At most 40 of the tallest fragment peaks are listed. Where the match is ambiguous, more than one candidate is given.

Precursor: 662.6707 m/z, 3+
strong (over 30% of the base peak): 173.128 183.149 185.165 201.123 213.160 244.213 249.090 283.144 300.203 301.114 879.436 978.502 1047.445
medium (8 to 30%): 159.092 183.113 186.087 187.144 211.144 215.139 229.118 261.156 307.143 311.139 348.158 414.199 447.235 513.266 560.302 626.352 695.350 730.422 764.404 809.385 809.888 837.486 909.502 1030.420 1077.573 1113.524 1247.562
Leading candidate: VIANDLISIDENNQWNK (confidence 90%)
Elemental formula: C86H136N24O30 | Precursor error: +2.4 ppm | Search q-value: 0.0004 | From protein: B-keto acyl reductase, putative (EHI_163540, C4M3T5) | Position in protein: 104-120 | Order taken from the database: V1-I2, A3-D5, S8-I9, D10-Q14, N16-K17
Interpreted peaks: y2 at 261.156; y3 at 447.235; y8 at 1047.445; y10 at 1247.562; b2 at 213.160; b5 at 513.266; b6 at 626.352; y8-NH3 at 1030.420; a2 at 185.165; internal-AND at 301.114; internal-IAND at 414.199; imm. W at 159.092

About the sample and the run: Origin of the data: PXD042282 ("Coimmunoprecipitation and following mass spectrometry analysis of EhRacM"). The sample originates from Entamoeba histolytica HM-1:IMSS. DSP crosslinking, anti-HA agarose immunoprecipitation, HA-peptide elution; SP3 cleanup, reduction/alkylation, on-bead trypsin digestion; nanoLC C18 reverse-phase, Orbitrap Fusion Lumos DDA with HCD; Mascot/Scaffold search. Digestion enzyme: trypsin. Acquisition instrument: Orbitrap Fusion Lumos.